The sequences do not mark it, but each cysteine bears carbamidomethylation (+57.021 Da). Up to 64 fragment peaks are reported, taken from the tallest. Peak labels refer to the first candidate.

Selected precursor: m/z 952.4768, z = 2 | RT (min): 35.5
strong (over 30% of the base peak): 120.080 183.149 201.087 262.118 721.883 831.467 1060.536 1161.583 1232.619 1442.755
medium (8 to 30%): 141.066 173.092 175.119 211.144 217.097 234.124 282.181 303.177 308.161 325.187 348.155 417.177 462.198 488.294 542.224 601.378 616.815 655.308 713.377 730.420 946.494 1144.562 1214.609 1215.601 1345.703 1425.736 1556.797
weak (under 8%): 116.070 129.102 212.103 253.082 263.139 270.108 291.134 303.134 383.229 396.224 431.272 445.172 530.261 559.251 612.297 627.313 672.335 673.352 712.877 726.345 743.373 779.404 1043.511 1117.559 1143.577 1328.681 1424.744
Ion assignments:
175.119: y1 +R
303.177: y2 +Q
431.272: y3 +K
488.294: y4 +G
601.378: y5 +L
730.420: y6 +E
831.467: y7 +T
946.494: y8 +D
1060.536: y9 +N
1161.583: y10 +T
1232.619: y11 +A
616.815: y11^2
1345.703: y12 +L
673.352: y12^2
1442.755: y13 +P
721.883: y13^2
1556.797: y14 +N
201.087: b2 +GE(me)
348.155: b3 +F
462.198: b4 +N
559.251: b5 +P
672.335: b6 +L
743.373: b7 +A
1043.511: y9-NH3
1143.577: y10-H2O
1144.562: y10-NH3
1214.609: y11-H2O
1215.601: y11-NH3
1328.681: y12-NH3
1424.744: y13-H2O
1425.736: y13-NH3
712.877: y13-H2O^2
445.172: b4-NH3
542.224: b5-NH3
655.308: b6-NH3
726.345: b7-NH3
173.092: a2
183.149: internal-PL-CO
211.144: internal-PL
212.103: internal-NP
234.124: internal-FN-CO
262.118: internal-FN
263.139: internal-E(me)F-CO
282.181: internal-PLA
291.134: internal-E(me)F
325.187: internal-NPL
383.229: internal-PLAT
396.224: internal-NPLA
612.297: internal-PLATND
120.080: immonium F
Possible peptides:
1. GE(me)FNPLATNDTELGKQR (90%)
Modifications: methylation on E2; Elemental formula: C81H130N24O29; Mass error: -2.4 ppm; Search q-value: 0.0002; Order taken from the database: G1-E2

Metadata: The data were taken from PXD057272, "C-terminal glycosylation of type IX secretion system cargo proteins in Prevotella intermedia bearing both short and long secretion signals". Sample species: Prevotella intermedia ATCC 25611 = DSM 20706. Experimental condition: strain: ATCC 25611; medium: brain-heart infusion and tryptic soy broth with hemin, vitamin K and cysteine; time: 24 h growth. Proteolytic enzyme: trypsin. MS instrument: Orbitrap Fusion Lumos.